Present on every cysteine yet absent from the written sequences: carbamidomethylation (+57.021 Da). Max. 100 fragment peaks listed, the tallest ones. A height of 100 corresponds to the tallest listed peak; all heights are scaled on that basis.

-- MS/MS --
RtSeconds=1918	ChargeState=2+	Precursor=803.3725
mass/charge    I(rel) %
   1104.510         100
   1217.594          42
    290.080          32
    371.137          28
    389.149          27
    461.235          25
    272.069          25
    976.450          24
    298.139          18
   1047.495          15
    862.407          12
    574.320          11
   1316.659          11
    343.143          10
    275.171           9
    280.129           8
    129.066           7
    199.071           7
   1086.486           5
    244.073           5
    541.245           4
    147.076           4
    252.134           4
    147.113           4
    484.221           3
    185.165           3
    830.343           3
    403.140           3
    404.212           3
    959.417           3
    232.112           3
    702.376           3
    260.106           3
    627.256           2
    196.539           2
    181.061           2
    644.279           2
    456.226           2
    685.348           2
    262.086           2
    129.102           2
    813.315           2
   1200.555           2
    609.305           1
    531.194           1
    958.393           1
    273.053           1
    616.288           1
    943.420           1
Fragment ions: 147.113 y1 +K, 275.171 y3 +GA, 404.212 y4 +E, 461.235 y5 +G, 574.320 y6 +I, 702.376 y7 +Q, 862.407 y8 +C, 976.450 y9 +N, 1047.495 y10 +A, 1104.510 y11 +G, 1217.594 y12 +I, 609.305 y12++, 1316.659 y13 +V, 290.080 b2 +EC, 389.149 b3 +V, 129.102 y1-H2O, 685.348 y7-NH3, 959.417 y9-NH3, 1200.555 y12-NH3, 272.069 b2-H2O, 371.137 b3-H2O, 484.221 b4-H2O, 541.245 b5-H2O, 262.086 a2, 129.066 int GA, 232.112 int CV-CO, 260.106 int CV, 403.140 int NCQ
Suggested sequence: ECVIGANCQIGEGAK (confidence 0.99)
Chemical formula: C64H108N20O24S2 | Precursor error: +1.1 ppm | Intensity explained: 82% | Cleavages seen: 12 of 14 | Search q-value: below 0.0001 | Taxon: Sordaria macrospora | Order not shown by the fragments: E1-C2, G13-A14

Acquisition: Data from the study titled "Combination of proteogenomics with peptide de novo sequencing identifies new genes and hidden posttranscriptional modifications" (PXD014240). The sample under study is from Sordaria macrospora. Proteogenomics study refining the genome annotation of the model fungus Sordaria macrospora by combining database searches, six-frame translation and de novo peptide sequencing. Wild-type mycelium was grown in different media (BMM, CM, SWG) and for different times (2 to 7 days) to cover developmental and physiological states, including detection of A-to-I RNA editing events. The sample: strain: R19027 (wild type); genotype: wild type; genome: PRJNA391581; material: mycelium; time: 7 days; medium: BMM liquid medium; method: trypsin digestion, pH 8. Cleavage enzyme: trypsin.